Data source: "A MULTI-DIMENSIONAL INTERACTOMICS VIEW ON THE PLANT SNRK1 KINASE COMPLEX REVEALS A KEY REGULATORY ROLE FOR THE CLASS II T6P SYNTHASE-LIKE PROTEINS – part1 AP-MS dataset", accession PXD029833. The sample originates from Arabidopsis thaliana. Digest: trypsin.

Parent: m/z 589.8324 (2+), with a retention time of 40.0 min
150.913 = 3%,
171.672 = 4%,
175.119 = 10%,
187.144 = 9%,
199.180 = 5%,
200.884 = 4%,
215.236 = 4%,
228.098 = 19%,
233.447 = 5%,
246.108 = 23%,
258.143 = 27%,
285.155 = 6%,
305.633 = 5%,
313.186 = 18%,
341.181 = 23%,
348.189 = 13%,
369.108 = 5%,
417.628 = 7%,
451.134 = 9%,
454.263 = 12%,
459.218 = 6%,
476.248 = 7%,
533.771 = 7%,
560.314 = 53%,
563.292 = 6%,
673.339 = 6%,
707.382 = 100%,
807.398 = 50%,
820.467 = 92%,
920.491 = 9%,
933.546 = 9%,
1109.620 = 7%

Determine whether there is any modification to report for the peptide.
Nope.

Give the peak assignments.
y1: 175.119
b3-H2O: 228.098
b3: 246.108
b4-H2O: 341.181
b5-H2O: 454.263
y5: 560.314
y6: 707.382
y7: 820.467
y8: 933.546

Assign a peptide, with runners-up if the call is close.
SGTILFGSQLR - 98%
Another precursor seems to contribute: SGLISMIQSNK/2 at m/z 589.32, with b3 258.143, y3 348.189, y4 476.248, y7 807.398, y8 920.491